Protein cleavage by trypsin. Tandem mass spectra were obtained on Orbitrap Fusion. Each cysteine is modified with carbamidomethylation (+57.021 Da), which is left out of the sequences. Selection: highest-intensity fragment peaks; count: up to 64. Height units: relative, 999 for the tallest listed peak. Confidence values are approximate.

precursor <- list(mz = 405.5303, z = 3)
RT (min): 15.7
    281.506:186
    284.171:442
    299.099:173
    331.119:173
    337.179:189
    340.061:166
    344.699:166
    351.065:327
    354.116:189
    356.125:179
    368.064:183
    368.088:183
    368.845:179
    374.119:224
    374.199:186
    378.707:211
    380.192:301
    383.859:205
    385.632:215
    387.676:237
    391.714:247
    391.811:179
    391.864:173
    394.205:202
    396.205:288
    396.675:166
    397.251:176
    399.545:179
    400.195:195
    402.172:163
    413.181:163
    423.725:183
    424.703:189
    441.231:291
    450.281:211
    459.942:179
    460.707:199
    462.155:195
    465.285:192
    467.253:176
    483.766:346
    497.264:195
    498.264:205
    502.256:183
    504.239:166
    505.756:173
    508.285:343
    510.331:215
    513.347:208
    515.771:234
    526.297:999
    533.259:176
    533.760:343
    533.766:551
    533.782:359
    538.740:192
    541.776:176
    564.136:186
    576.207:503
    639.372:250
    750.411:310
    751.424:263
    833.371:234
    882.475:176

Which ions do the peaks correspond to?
{"y2": 284.17, "y3": 397.25, "y4": 526.30, "y5": 639.37, "y7": 882.48, "b5": 576.21, "y4-H2O": 508.29, "y6-H2O": 750.41, "y9-NH3++": 533.76, "int(EIH)": 380.19}

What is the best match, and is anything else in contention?
MNSNEIEIHK
Match confidence: secure

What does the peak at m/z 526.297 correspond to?
m/z 526.297 is y4: the last 4 residues (EIHK), charge 1+.

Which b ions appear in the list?
b5.

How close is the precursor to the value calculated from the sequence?
The error is -5.8 ppm, given a calculated m/z of 405.5327.

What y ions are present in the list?
y2, y3, y4, y5 and y7.